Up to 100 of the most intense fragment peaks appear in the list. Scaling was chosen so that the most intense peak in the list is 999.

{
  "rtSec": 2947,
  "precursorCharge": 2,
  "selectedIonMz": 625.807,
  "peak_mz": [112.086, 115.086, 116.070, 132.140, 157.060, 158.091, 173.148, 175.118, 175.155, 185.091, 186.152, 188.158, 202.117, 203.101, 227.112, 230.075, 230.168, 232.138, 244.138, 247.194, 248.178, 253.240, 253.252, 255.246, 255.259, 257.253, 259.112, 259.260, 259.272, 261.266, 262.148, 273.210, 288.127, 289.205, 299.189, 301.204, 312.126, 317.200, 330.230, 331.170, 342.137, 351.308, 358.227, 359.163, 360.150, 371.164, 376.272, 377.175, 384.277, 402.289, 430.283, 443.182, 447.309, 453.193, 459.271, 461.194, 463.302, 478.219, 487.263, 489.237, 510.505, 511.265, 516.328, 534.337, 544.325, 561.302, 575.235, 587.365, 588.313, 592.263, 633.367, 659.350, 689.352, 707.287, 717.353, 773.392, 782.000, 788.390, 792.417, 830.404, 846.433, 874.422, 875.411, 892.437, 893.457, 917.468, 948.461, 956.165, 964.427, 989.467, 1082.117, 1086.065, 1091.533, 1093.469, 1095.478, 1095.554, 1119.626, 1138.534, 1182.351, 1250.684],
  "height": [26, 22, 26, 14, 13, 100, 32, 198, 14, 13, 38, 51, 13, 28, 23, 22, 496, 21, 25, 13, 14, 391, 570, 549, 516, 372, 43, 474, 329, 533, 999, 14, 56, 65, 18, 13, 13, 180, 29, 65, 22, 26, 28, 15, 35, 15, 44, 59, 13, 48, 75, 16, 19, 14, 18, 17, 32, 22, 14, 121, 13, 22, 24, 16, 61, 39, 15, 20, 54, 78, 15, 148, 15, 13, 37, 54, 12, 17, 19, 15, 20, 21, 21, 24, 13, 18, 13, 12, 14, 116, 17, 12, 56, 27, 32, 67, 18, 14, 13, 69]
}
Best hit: [TMT6plex]-SINDNTN[Deamidated]SR
Chance of being right: 99%
Modifications: a TMT 6/10/11-plex tag on the N-terminus and deamidation on N7
Monoisotopic mass: 1249.6101 Da
Explained intensity: 34%
Protein match: p24 family protein beta-1 (MGAL_10B033489, A0A8B6CIC8)
Position in protein: 164-172
Protein's organism: Mytilus galloprovincialis
Identified fragments: 175.118 is y1+ +R, 262.148 is y2+ +S, 377.175 is y3+ +N[Deamidated], 478.219 is y4+ +T, 592.263 is y5+ +N, 707.287 is y6+ +D, 317.200 is b1+ +[TMT6plex]-S, 430.283 is b2+ +I, 544.325 is b3+ +N, 659.350 is b4+ +D, 773.392 is b5+ +N, 989.467 is b7+ +TN[Deamidated], 158.091 is y1-NH3+, 244.138 is y2-H2O+, 359.163 is y3-H2O+, 360.150 is y3-NH3+, 461.194 is y4-NH3+, 575.235 is y5-NH3+, 289.205 is a1+, 402.289 is a2+, 516.328 is a3+, 112.086 is immonium R-NH3, 230.168 is cleaved tag

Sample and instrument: In terms of species, the sample is from Mytilus galloprovincialis. Sample details: material: oocytes; multiplexed conditions: seawater control, DMSO 1.5 M, ethylene glycol 1.5 M, each cryoprotectant with flash freezing or monitored slow freezing; fraction: 1. Digest: trypsin. These spectra were measured on LTQ Orbitrap Elite.